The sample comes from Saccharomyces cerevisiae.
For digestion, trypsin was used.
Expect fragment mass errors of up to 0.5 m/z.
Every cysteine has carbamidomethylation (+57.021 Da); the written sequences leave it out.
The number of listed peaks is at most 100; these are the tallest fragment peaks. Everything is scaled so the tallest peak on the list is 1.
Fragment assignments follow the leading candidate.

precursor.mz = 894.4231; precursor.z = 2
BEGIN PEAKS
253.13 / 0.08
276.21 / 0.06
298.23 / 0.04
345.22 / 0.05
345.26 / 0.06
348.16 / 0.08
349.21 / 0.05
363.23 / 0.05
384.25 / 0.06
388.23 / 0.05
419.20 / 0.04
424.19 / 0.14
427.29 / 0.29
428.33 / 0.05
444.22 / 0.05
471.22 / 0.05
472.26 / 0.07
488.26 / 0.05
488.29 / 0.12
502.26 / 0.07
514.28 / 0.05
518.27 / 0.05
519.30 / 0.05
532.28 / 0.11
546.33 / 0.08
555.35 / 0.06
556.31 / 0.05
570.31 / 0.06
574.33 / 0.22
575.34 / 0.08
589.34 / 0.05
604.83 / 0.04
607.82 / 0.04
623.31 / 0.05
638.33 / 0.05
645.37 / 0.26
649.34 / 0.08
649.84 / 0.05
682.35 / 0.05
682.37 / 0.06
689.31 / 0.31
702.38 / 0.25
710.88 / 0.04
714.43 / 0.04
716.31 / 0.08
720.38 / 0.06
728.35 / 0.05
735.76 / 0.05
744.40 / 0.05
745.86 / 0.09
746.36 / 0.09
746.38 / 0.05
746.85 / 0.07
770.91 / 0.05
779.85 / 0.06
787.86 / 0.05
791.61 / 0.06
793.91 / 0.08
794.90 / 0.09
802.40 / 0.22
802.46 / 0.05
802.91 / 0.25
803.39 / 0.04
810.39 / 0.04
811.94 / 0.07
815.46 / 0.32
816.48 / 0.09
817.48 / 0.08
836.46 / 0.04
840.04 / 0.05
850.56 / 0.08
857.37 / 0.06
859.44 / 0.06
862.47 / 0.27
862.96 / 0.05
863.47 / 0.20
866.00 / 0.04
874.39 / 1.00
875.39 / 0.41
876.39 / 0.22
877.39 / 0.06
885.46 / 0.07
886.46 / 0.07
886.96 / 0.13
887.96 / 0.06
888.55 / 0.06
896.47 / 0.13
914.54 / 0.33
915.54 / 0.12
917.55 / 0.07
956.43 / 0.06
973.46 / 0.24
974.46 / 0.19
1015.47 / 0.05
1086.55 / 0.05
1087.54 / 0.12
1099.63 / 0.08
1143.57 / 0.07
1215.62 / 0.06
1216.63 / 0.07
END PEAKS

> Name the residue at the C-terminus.
Methionine, i.e. M.

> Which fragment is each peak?
874.39 (y9), 875.39 (y9 isotope), 914.54 (b9), 815.46 (b8), 689.31 (y7), 427.29 (b4), 645.37 (b6), 702.38 (b7), 973.46 (y10), 802.40 (y16 2+), 574.33 (b5), 974.46 (y10 isotope), 424.19 (y5), 896.47 (b9-H2O), 915.54 (b9 isotope), 745.86 (y15 2+), 816.48 (b8 isotope), 546.33 (a5), 253.13 (y2), 1099.63 (b11), 575.34 (b5 isotope), 1143.57 (y12), 857.37 (y9-NH3), 956.43 (y10-NH3), 1086.55 (y11), 428.33 (b4 isotope), 298.23 (b3)

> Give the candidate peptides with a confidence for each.
ALLEM(ox)AGLVGQHQGGGSM(ox)
Estimated confidence: confident
Could also be: none

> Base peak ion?
What appears at m/z 874.39 is y9, namely the last 9 residues (GQHQGGGSM), charge 1+.

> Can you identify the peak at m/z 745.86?
The peak at m/z 745.86 belongs to y15 2+, i.e. the last 15 residues (EMAGLVGQHQGGGSM), charge 2+.

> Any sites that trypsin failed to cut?
None were missed.